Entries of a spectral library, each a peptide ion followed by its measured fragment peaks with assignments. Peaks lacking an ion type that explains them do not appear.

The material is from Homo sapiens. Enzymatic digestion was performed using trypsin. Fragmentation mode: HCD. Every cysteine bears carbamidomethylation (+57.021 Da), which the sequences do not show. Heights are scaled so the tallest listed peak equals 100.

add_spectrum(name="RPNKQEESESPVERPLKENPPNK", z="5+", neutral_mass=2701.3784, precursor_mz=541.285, moz=[217.082, 228.134, 254.161, 303.677, 304.170, 309.155, 312.682, 358.208, 368.203, 377.204, 441.725, 455.262, 496.299, 506.620, 535.630, 537.682, 537.879, 538.079, 538.279, 538.480, 549.762, 569.305, 584.273, 584.770, 593.279, 607.653, 626.322, 661.365, 669.022, 710.901, 712.031, 750.047, 759.426, 802.943, 867.464, 910.982], h=[19, 23, 27, 23, 15, 18, 19, 27, 24, 18, 15, 84, 64, 33, 21, 32, 100, 80, 77, 36, 21, 17, 18, 20, 42, 16, 27, 21, 13, 17, 25, 14, 76, 38, 12, 17], label=["int. ES", "y(4) 2+", "b(2)", "b(5)-H2O 2+", "b(5)-NH3 2+", "int. NPP", "b(5) 2+", "y(3)", "b(3)", "b(6) 2+", "b(7) 2+", "y(4)", "b(4)", "y(13) 3+", "y(14) 3+", "precursor-H2O 5+", "precursor-NH3 5+", "precursor-NH3 5+ M+1", "precursor-NH3 5+ M+2", "precursor-NH3 5+ M+3", "b(9) 2+", "y(5)", "b(10)-H2O 2+", "b(10)-NH3 2+", "b(10) 2+", "y(16) 3+", "b(16) 3+", "y(11) 2+", "b(17) 3+", "y(12) 2+", "b(18) 3+", "b(19) 3+", "y(13) 2+", "y(14) 2+", "y(15) 2+", "y(16) 2+"])
Est. probability: 99%

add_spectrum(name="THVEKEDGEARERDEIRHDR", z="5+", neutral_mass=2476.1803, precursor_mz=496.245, moz=[175.119, 239.114, 338.182, 348.698, 413.220, 476.035, 476.235, 476.436, 476.636, 484.919, 492.643, 492.842, 493.041, 493.241, 546.939, 585.280, 628.297, 628.631, 670.995, 839.391], h=[51, 92, 24, 57, 13, 86, 100, 50, 28, 15, 39, 66, 50, 27, 25, 14, 13, 17, 19, 16], label=["y(1)", "b(2)", "b(3)", "y(5) 2+", "y(6) 2+", "y(19) 5+", "y(19) 5+ M+1", "y(19) 5+ M+2", "y(19) 5+ M+3", "y(11) 3+", "precursor-H2O 5+", "precursor-NH3 5+", "precursor-NH3 5+ M+1", "precursor-NH3 5+ M+2", "y(13) 3+", "y(14) 3+", "y(15) 3+", "y(15) 3+ M+1", "y(16) 3+", "b(7)"])
Est. probability: 99%

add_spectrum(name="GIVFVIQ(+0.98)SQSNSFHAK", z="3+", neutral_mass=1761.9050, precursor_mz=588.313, moz=[110.072, 120.081, 129.103, 130.087, 143.118, 147.114, 171.114, 185.166, 201.124, 213.161, 215.140, 218.151, 219.150, 243.135, 247.145, 270.182, 346.214, 355.210, 360.228, 451.214, 502.281, 503.245, 558.760, 559.253, 567.764, 624.308, 673.843, 703.360, 747.376, 790.389, 901.426, 918.438, 988.445, 1005.477, 1006.474, 1116.512, 1117.497, 1134.525, 1247.608, 1346.687], h=[11, 45, 6, 4, 100, 16, 64, 27, 5, 19, 11, 12, 77, 17, 95, 35, 26, 18, 5, 4, 4, 10, 17, 23, 12, 28, 22, 10, 12, 41, 9, 10, 11, 45, 45, 12, 16, 54, 29, 9], label=["H immonium", "F immonium", "y(1)-H2O", "y(1)-NH3", "a(2)", "y(1)", "b(2)", "int. IV-CO", "y(2)-NH3", "int. IV", "int. IQ(+0.98)-CO", "y(2)", "int. VF-CO", "int. IQ(+0.98)", "int. VF", "b(3)", "int. VFV", "y(3)", "int. IVF", "y(8)-NH3 2+", "y(4)", "y(9) 2+", "y(10)-H2O 2+", "y(10)-NH3 2+", "y(10) 2+", "y(11) 2+", "y(12) 2+", "y(6)", "y(13) 2+", "y(7)", "y(8)-NH3", "y(8)", "y(9)-NH3", "y(9)", "y(9) M+1", "y(10)-H2O", "y(10)-NH3", "y(10)", "y(11)", "y(12)"])
Est. probability: 90%
Close rivals: GIVFVIQSQ(+0.98)SNSFHAK 5%

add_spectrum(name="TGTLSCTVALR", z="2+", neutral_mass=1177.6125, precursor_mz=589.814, moz=[131.082, 133.043, 158.092, 159.076, 175.119, 242.114, 260.125, 271.177, 342.213, 359.240, 458.311, 559.356, 719.380, 806.417, 919.495], h=[11, 6, 15, 42, 78, 40, 31, 6, 6, 14, 14, 25, 29, 100, 18], label=["a(2)", "C(cam) immonium", "y(1)-NH3", "b(2)", "y(1)", "b(3)-H2O", "b(3)", "y(2)-NH3", "y(3)-NH3", "y(3)", "y(4)", "y(5)", "y(6)", "y(7)", "y(8)"])
Est. probability: 99%